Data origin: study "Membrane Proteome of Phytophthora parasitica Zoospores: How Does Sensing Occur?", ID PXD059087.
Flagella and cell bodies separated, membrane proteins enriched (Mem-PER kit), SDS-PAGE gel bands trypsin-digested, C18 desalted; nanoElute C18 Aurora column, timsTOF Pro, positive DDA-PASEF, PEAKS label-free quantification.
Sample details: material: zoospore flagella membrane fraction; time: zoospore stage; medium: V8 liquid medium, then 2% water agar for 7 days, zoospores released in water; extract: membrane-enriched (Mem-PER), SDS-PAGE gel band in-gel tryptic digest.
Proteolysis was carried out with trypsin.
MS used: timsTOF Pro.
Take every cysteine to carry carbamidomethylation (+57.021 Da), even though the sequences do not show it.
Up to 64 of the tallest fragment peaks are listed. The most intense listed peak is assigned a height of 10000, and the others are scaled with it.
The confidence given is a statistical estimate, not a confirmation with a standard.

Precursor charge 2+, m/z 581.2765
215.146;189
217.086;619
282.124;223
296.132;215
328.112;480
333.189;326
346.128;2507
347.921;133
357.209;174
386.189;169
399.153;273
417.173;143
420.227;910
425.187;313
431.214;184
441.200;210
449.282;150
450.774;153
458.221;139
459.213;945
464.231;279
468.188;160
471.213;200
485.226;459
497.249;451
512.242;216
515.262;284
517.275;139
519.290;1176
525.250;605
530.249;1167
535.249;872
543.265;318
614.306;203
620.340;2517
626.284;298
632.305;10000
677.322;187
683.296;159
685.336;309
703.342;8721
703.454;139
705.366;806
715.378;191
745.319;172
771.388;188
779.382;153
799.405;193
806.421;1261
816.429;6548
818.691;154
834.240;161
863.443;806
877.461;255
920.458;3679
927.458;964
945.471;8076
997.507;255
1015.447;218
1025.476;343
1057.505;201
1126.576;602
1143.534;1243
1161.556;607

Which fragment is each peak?
333.189 y2 +WK, 420.227 y3 +S, 535.249 y4 +D, 632.305 y5 +P, 703.342 y6 +A, 816.429 y7 +L, 945.471 y8 +E, 217.086 b2 +SE, 346.128 b3 +E, 459.213 b4 +L, 530.249 b5 +A, 1015.447 b9, 614.306 y5-18, 685.336 y6-18, 799.405 y7-17, 927.458 y8-18, 464.231 y8-18^2, 1057.505 y9-17, 328.112 b3-18, 441.200 b4-18, 512.242 b5-18, 431.214 a4, 1161.556 p

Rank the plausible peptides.
SEELAPDSWK
ID confidence: confident
Competing matches: none
Looks chimeric with: ELGGWTSGTVR, 2+, precursor 581.80. Ions: 519.290 y5, 620.340 y6, 806.421 y7, 863.443 y8, 920.458 y9